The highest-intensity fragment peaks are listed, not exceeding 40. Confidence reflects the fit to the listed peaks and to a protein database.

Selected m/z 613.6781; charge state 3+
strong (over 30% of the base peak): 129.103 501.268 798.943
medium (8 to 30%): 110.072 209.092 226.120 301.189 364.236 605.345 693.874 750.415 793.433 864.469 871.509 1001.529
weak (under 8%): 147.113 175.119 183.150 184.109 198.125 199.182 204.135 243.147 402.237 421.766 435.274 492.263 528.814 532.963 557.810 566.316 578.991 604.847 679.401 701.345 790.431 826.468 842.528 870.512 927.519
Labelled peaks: y1 (175.119); y7 (842.528); y7²⁺ (421.766); y9²⁺ (528.814); y12²⁺ (693.874); y13²⁺ (750.415); y14²⁺ (798.943); y14³⁺ (532.963); b2 (243.147); y14-NH3²⁺ (790.431); b2-NH3 (226.120); b4-H2O (435.274); b8-H2O (864.469)
Putative IDs:
  NKPLSQDVDLDVLARR [probable, 90%]
Elemental formula: C78H135N25O26; Calculated monoisotopic mass: 1838.0010 Da; Precursor mass error: +6.2 ppm; Explained intensity: 41%; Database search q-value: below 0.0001; Neutral mass: 1838.012 Da
Apparently also in the isolation window: LLHAMIFTPGK/2 at m/z 614.35, with y1 (147.113); y2 (204.135); y3 (301.189); b3 (364.236); y4 (402.237); b5 (566.316); b6 (679.401); y7 (793.433); b7 (826.468); b8 (927.519); y9 (1001.529)

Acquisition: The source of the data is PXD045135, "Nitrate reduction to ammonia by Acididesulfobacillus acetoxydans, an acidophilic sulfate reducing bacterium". The material is from Acididesulfobacillus acetoxydans. Digestion: trypsin. The measurements used Orbitrap Exploris 480 as the mass spectrometer and HCD for fragmentation.